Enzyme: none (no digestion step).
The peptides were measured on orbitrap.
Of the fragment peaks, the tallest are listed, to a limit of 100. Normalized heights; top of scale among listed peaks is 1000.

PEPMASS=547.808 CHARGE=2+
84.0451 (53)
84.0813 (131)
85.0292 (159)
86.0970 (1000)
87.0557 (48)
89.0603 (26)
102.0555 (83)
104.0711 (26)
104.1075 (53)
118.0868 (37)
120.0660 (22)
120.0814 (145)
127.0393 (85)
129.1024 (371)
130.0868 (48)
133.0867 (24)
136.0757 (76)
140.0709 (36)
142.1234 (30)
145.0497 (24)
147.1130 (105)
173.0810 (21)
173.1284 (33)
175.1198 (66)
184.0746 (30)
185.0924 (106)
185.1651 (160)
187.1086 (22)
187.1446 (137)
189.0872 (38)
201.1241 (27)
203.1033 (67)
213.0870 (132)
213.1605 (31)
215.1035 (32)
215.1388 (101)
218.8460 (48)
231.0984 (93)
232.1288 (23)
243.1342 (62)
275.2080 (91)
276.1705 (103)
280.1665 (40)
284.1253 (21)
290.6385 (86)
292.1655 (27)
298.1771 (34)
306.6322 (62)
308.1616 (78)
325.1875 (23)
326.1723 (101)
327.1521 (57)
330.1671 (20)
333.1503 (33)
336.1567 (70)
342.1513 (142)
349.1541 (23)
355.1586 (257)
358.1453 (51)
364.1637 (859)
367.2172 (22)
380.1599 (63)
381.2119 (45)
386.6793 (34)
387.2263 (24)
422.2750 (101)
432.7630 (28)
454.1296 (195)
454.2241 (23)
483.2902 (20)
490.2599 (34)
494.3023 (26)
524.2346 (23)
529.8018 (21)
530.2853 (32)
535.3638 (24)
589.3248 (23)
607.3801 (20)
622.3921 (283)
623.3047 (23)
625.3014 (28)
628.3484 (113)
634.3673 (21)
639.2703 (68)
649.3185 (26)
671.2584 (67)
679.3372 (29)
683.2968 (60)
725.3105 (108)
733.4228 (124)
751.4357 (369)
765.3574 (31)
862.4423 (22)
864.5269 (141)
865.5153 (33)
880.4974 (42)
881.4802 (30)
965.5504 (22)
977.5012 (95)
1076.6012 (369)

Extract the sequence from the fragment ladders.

The precursor's neutral mass is 1093.601 Da, given m/z 547.808 and charge 2+.

From a start of water plus a proton (19.018), the y ions read from the C-terminal end:
y1 147.1130: +128.0952 = K
y2 275.2080: +128.0950 = K
y3 422.2750: +147.0670 = F
y4 535.3638: +113.0888 = L/I
y5 622.3921: +87.0283 = S
y6 751.4357: +129.0436 = E
y7 864.5269: +113.0912 = L/I
Last y ion to MH+: 230.08 = a gap that could be E + T

Result: <230.08>LESLFKK, incomplete where a mass is shown. I and L are not distinguished.

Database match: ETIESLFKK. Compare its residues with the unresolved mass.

ET accounts for the 230.08 gap (calc. 230.090).
Peptide mass: 1093.602 Da (calculated).

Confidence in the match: 99%
Fragment matches:
mz,ion
84.0451,imm(E-H2O)
84.0813,imm(K-NH3)
86.0970,imm(L/I)
102.0555,a1
120.0814,imm(F)
129.1024,y1-H2O
130.0868,y1-NH3
147.1130,y1
203.1033,a2
213.0870,b2-H2O
231.0984,b2
275.2080,y2
326.1723,b3-H2O
330.1671,internal IES
367.2172,y6-H2O²⁺
422.2750,y3
432.7630,y7²⁺
483.2902,y8²⁺
535.3638,y4
622.3921,y5
733.4228,y6-H2O
751.4357,y6
864.5269,y7